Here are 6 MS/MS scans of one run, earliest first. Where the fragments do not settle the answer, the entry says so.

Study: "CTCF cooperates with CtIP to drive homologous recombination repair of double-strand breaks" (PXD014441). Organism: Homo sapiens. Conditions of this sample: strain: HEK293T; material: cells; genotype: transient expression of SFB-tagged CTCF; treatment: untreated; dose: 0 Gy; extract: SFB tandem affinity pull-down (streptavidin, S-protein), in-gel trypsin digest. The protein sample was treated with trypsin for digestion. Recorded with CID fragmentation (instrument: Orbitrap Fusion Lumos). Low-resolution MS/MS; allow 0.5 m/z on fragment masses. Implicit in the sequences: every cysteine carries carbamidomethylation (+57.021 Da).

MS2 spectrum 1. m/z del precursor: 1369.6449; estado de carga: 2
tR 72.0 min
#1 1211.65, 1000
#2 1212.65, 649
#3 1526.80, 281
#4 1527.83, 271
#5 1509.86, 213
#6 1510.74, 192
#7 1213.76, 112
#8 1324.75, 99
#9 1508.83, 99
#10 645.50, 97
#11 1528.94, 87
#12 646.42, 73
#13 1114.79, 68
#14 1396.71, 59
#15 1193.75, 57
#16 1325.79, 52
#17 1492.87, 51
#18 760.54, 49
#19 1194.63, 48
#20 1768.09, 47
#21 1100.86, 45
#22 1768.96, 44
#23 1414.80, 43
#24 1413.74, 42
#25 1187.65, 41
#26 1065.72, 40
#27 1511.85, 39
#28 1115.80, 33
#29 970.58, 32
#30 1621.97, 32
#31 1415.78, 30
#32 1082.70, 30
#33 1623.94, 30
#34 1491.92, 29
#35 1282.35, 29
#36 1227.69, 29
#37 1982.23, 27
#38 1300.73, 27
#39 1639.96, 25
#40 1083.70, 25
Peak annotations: 645.50 y(5) | 760.54 y(6) | 1114.79 y(9) | 1211.65 y(10) | 1324.75 y(11) | 1768.09 y(15) | 1982.23 y(17) | 970.58 b(10) | 1227.69 b(12) | 1413.74 b(14) | 1526.80 b(15) | 1623.94 b(16) | 1193.75 y(10)-18 | 1492.87 y(13)-18 | 1621.97 y(14)-17 | 1282.35 y(23)-18^2 | 1082.70 b(11)-17 | 1396.71 b(14)-17 | 1508.83 b(15)-18 | 1509.86 b(15)-17 | 1083.70 b(11)-17 iso1 | 1115.80 y(9) iso1 | 1212.65 y(10) iso1 | 1325.79 y(11) iso1 | 1414.80 b(14) iso1 | 1527.83 b(15) iso1 | 1768.96 y(15) iso1
Sequences that fit:
1. VGANGEVETLEQGELPPQEDPSWQK with an M+1 precursor 65%
2. VGANGEVETLEQGELPPQ[Deamidated]EDPSWQK 15%
3. VGANGEVETLEQGELPPQEDPSWQ[Deamidated]K 5%
Organism: Homo sapiens

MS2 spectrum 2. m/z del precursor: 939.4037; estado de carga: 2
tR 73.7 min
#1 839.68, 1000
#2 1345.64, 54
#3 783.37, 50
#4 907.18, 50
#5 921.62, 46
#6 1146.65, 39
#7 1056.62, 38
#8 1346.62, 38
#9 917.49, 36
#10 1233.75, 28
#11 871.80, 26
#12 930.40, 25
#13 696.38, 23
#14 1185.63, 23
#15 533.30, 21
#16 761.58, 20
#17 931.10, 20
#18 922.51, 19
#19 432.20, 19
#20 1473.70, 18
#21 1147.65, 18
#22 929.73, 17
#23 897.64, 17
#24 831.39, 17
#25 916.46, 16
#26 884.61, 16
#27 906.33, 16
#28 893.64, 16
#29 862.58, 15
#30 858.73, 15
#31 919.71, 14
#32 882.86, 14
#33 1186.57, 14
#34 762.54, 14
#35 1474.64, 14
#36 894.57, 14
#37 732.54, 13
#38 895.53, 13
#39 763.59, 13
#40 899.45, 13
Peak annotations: 696.38 y(5) | 783.37 y(6) | 1056.62 y(8) | 1185.63 y(9) | 917.49 b(7)-18 | 930.40 p-18^2 | 1186.57 y(9) iso1
Sequences that fit:
1. [Formyl]-KTFQCELCSYTCPR 30%

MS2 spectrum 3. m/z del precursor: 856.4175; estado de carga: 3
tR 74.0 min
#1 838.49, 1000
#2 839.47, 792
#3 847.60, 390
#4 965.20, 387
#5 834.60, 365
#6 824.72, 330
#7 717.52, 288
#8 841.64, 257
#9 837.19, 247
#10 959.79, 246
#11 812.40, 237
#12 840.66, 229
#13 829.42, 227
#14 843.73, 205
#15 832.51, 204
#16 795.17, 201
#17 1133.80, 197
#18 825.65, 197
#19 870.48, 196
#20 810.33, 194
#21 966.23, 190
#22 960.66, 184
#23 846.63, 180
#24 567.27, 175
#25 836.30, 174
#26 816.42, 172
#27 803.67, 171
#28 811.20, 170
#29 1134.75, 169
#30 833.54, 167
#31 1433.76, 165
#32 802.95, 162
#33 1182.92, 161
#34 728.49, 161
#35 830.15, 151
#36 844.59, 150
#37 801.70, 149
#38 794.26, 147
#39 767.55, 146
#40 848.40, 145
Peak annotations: 1133.80 y(11) | 567.27 y(11)^2 | 767.55 y(15)^2 | 870.48 b(9) | 1433.76 b(14) | 717.52 b(14)^2 | 832.51 y(8)-18 | 1134.75 y(11) iso1
Sequences that fit:
1. YGGPPPDSVYSGQQPSVGTEIFVGK with an M+1 precursor 40%

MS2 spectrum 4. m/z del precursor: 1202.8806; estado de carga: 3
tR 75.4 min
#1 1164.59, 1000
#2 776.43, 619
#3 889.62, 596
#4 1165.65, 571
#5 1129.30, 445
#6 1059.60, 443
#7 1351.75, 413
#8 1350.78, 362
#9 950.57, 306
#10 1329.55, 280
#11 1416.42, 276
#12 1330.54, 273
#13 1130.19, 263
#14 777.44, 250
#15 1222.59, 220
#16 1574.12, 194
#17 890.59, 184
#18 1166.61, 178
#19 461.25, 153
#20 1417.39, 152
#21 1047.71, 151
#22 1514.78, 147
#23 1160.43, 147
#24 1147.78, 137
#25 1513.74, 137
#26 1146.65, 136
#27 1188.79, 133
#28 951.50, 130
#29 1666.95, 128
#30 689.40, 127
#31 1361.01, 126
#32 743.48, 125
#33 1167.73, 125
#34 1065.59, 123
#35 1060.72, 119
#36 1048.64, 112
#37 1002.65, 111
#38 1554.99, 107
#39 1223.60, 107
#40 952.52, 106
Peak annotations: 461.25 y(4) | 689.40 y(6) | 776.43 y(7) | 889.62 y(8) | 1002.65 y(9) | 1059.60 y(10) | 1188.79 y(11) | 1047.71 y(18)^2 | 1129.30 y(19)^2 | 1329.55 y(23)^2 | 950.57 b(8) | 1065.59 b(9) | 1164.59 b(10) | 1350.78 b(12) | 1513.74 b(13) | 1416.42 b(24)^2 | 1574.12 b(27)^2 or y(14) | 777.44 y(7) iso1 | 890.59 y(8) iso1 | 951.50 b(8) iso1 | 1060.72 y(10) iso1 | 1165.65 b(10) iso1
Sequences that fit:
1. YTEEGK[Formyl]DVDVSVYDFEEEQQEGLLSEVNAEK 20%
2. [Formyl]-YTEEGKDVDVSVYDFEEEQQEGLLSEVNAEK 10%

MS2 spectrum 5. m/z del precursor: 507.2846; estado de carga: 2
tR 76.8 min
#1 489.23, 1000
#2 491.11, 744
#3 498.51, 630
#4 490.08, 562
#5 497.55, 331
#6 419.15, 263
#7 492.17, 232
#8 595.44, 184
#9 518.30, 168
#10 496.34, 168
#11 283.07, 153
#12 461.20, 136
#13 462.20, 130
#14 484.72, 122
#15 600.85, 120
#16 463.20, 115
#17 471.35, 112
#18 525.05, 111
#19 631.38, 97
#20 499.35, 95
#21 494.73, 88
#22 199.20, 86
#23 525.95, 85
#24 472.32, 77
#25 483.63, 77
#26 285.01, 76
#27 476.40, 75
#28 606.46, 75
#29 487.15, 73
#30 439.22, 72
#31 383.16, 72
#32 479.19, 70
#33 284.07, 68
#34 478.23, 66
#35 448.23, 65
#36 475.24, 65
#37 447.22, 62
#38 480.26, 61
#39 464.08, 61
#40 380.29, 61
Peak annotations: 419.15 y(3) | 518.30 y(4) | 631.38 y(5) | 380.29 y(6)^2 | 383.16 b(3) | 496.34 b(4) | 595.44 b(5) | 498.51 p-18^2
Sequences that fit:
1. [Formyl]-LLQLVEDR 85%
Modified residues: formylation on the N-terminus; Molecular formula: C44H76N12O15; Calculated monoisotopic mass: 1012.5553 Da; Organism: Homo sapiens

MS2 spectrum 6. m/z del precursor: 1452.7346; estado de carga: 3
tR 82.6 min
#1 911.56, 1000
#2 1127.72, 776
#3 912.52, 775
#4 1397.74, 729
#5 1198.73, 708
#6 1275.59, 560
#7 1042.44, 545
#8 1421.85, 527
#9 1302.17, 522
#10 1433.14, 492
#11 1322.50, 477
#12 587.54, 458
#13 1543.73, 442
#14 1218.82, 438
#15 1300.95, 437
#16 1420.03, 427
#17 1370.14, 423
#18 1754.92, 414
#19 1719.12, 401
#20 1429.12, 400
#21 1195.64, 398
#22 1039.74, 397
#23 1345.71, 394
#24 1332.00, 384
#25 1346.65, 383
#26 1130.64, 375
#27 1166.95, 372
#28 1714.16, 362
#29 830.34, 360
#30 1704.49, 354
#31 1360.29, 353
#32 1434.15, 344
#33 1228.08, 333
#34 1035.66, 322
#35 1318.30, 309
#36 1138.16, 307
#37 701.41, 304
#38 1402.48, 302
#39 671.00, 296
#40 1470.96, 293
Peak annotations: none
Sequences that fit:
1. NLPEYALLCQEHAAVLLHRAFLVGMYGQMDPSAQISEAL 35%
2. RNDDLSWLWNESTALYPSIYLNTQQSPVAATLYVRNR with an M+1 precursor 20%